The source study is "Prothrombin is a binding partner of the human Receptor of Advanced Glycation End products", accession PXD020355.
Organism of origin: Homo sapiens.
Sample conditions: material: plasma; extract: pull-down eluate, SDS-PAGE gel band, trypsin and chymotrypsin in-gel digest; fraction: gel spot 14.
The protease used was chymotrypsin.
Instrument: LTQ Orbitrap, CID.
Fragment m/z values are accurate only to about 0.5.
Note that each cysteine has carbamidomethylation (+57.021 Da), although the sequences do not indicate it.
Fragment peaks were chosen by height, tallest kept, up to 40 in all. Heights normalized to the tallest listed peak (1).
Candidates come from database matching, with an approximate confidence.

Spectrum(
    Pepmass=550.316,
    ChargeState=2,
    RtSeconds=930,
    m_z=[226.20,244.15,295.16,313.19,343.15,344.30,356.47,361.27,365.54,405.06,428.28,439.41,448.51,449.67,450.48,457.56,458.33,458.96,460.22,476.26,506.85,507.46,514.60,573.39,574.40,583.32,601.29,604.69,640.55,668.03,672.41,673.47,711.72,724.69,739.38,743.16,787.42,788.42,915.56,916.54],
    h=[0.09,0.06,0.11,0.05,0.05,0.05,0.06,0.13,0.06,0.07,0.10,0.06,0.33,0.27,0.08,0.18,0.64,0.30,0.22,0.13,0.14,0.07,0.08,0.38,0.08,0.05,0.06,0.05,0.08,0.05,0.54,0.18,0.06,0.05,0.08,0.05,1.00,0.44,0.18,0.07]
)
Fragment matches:
ion	m/z
y2+	361.27
y3+	460.22
y4+	573.39
y5+	672.41
y6+	787.42
y7+	915.56
y7++	458.33
y8++	506.85
b3+	313.19
b4+	428.28
b7+	739.38
b8++	448.51
y2-H2O+	343.15
b3-H2O+	295.16
y4+ isotope	574.40
y5+ isotope	673.47
y6+ isotope	788.42
y7+ isotope	916.54
ID: SPKDVLVRW
Certainty: near certain
Precursor neutral mass: 1098.617 Da; Stretches of unproven order: none